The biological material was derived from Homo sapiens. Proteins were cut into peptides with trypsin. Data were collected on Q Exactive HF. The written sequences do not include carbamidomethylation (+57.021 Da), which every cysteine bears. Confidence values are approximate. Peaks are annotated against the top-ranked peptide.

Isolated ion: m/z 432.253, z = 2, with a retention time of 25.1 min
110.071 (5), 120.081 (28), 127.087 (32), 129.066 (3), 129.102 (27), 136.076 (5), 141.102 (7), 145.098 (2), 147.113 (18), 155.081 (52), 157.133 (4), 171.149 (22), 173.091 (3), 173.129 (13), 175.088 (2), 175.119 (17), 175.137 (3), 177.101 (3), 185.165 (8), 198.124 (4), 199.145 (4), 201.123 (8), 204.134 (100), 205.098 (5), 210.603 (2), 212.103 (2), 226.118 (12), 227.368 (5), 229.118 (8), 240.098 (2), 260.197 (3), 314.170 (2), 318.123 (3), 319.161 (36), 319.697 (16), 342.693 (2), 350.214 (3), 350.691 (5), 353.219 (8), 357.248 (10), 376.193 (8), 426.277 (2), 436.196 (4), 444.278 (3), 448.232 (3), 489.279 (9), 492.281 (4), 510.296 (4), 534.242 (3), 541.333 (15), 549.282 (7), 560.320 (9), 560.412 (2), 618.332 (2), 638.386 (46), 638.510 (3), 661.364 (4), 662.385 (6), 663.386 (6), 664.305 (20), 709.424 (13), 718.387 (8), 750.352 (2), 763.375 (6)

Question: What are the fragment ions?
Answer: 155.08 b2 | 638.39 y6 | 127.09 a2 | 129.10 y1-H2O | 147.11 y1 | 319.70 y6++ | 541.33 y5 | 709.42 y7 | 226.12 b3 | 357.25 y3 | 492.28 int. PPSPL | 198.12 a3 | 444.28 y4 | 260.20 y2

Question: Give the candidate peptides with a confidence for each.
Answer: GPAPPSPLK 99%

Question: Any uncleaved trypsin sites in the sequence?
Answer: None present.

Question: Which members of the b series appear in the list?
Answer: b2 and b3.

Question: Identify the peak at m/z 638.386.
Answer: At m/z 638.386: y6, corresponding to the last 6 residues (PPSPLK), charge 1+.